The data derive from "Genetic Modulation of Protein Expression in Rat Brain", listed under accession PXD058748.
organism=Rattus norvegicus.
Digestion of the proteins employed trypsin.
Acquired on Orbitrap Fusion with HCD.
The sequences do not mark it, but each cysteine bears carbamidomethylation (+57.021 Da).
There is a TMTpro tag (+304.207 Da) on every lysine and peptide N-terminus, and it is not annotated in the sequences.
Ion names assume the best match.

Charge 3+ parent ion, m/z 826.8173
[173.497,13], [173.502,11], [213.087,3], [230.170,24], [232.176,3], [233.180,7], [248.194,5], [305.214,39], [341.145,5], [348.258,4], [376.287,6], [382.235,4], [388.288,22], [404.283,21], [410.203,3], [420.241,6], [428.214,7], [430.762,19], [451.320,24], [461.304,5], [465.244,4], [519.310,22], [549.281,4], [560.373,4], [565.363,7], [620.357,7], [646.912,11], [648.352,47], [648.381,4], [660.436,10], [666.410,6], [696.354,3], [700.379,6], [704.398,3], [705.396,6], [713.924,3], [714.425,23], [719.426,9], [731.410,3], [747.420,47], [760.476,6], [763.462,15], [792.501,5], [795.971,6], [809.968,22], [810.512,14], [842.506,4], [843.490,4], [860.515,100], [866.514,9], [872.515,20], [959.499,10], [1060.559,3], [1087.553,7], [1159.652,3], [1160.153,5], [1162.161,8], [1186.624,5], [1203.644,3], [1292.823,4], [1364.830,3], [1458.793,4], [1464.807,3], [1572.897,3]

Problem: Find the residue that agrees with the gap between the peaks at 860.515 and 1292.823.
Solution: The spacing comes out at 432.308. That corresponds to lysine (K) with a TMTpro tag, residue mass 432.302.

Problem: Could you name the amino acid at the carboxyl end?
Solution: K, that is, lysine.

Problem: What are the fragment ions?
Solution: 451.32 = y1 +K, 565.36 = y2 +N, 666.41 = y3 +T, 763.46 = y4 +P, 382.24 = y4 2+, 860.52 = y5 +P, 430.76 = y5 2+, 1292.82 = y6 +K, 646.91 = y6 2+, 760.48 = y9 2+ +GAV, 866.51 = y11 2+ +PD, 404.28 = b1 +V, 519.31 = b2 +D, 648.35 = b3 +E, 747.42 = b4 +V, 959.50 = b6 +PD, 1087.55 = b8 +GA, 1186.62 = b9 +V, 809.97 = b10 2+ +K, 842.51 = y5-H2O, 843.49 = y5-NH3, 376.29 = a1, 620.36 = a3, 719.43 = a4, 213.09 = internal-PD, 341.15 = internal-PDGA, 410.20 = internal-PPTN, 660.44 = internal-GAVK, 872.52 = internal-PDGAVK, 305.21 = cleaved tag

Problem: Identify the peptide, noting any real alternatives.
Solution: VDEVPDGAVKPPTNK
Chance of being right: 99%

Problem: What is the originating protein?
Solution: PC4 and SFRS1-interacting protein (Psip1, Q812D1), residues 25 to 39.

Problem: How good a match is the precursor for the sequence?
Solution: The error is -0.4 ppm, given a calculated m/z of 826.8177.

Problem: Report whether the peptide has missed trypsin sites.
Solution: No, none.